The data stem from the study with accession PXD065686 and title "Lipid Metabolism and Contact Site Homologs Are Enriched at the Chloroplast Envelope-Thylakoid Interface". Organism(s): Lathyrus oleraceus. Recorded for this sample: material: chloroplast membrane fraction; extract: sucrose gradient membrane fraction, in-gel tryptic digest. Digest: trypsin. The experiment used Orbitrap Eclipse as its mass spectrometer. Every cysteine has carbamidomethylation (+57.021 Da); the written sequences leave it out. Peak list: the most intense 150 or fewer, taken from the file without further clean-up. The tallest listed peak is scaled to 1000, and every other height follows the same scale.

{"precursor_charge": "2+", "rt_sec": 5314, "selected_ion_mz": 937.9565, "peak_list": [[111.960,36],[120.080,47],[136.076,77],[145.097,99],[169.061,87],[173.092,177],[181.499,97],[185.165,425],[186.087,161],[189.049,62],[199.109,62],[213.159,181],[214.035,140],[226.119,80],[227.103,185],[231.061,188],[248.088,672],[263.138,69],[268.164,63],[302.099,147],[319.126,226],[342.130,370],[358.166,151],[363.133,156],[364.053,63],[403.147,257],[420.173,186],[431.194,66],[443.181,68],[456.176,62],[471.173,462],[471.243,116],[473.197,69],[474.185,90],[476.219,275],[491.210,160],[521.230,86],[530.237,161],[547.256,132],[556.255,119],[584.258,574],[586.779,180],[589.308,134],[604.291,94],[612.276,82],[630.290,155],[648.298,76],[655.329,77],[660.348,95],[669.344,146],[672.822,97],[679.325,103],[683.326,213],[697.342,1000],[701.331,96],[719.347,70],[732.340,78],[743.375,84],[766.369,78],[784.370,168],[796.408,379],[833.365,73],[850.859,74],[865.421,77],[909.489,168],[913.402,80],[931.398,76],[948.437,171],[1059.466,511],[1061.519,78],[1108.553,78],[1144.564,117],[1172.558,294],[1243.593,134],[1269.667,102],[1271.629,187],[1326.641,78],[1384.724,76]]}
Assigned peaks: a2 185.165 | b2 213.159 | y2-NH3 231.061 | y2 248.088 | y3-NH3 302.099 | y3 319.126 | int. PED 342.130 | int. SM(+15.99)Q 363.133 | y4-NH3 403.147 | y4 420.173 | int. PEDE 471.173 | int. DELL 471.243 | y5-H2O 473.197 | y5-NH3 474.185 | int. LSM(+15.99)Q 476.219 | y5 491.210 | int. PEDEL 584.258 | y6 604.291 | a6 655.329 | b6 683.326 | int. PEDELL 697.342 | y7 732.340 | b7 796.408 | b8 909.489 | b11 1271.629 | b12 1384.724
Likeliest peptide: VIPEDELLSM(+15.99)QLATAND (secure)
Calculated mass: 1873.8979 Da | Precursor mass error: +0.3 ppm | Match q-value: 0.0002 | From protein: Ferulic acid decarboxylase 1 (KIW84_046432, A0A9D5AY76) | Location: 131-147 | Precursor neutral mass: 1873.898 Da | Residues whose order the peaks leave open: V1-I2, P3-E6, S9-M10, N16-D17